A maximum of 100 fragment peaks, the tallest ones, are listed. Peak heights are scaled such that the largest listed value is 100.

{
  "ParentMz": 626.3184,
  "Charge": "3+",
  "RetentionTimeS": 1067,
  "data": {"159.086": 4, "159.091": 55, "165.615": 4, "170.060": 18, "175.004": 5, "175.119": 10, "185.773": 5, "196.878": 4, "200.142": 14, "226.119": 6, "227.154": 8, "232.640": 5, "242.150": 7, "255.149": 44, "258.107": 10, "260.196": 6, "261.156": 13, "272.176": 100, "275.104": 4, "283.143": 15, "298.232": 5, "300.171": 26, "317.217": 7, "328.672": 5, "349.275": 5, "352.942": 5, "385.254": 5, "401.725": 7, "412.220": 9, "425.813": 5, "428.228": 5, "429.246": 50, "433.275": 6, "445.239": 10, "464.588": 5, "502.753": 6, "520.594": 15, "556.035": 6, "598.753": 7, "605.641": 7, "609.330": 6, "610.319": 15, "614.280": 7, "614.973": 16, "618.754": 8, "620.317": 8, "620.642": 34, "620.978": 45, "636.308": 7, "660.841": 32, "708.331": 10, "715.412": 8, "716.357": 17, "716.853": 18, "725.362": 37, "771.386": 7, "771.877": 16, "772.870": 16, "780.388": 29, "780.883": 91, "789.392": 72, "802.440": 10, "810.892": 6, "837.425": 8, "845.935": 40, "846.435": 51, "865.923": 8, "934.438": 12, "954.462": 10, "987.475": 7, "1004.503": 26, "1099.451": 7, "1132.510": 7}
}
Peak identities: a2 272.176, y15-NH3++ 780.883, y15++ 789.392, imm. W 159.091, y16++ M+1 846.435, y4 429.246, precursor-NH3+++ M+1 620.978, y16++ 845.935, y14++ 725.362, precursor-NH3+++ 620.642, y13++ 660.841, y15-H2O++ 780.388, y10 1004.503, b2 300.171, y14-NH3++ 716.853, y14-H2O++ 716.357, y12++ 610.319, y2 261.156, y8 802.440, y9++ 445.239, int. QE 258.107, y4-NH3 412.220, precursor-H2O+++ 620.317, y7 715.412, b16++ 865.923, y16-NH3++ 837.425, int. LQ 242.150, y10-NH3 987.475, y8++ 401.725, y10++ 502.753, b3 428.228
Candidates, best first:
* WLQETSKDSSGTKPANK, probability 99%
Elemental formula: C80H129N23O29
Matched intensity: 70%
Backbone bonds with an ion: 12 of 16
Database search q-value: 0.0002
Taxon: Homo sapiens
Observed mass: 1875.933 Da
Residues whose order the peaks leave open: S6-K7, G11-K13, P14-A15

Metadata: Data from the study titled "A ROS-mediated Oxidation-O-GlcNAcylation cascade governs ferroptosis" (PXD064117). The sample was taken from Homo sapiens. FOXK2 immunoprecipitates digested by S-Trap with trypsin/LysC; OGT gel bands in-gel trypsin digested, C8 ZipTip cleanup. nanoAcquity UPLC C18 nanoLC on Orbitrap Fusion Lumos; HCD-product-dependent EThcD for FOXK2, HCD for OGT. Experimental condition: material: gel band of OGT protein; extract: SDS-PAGE in-gel trypsin digest. Protease used: trypsin. Acquisition: HCD on Orbitrap Fusion Lumos.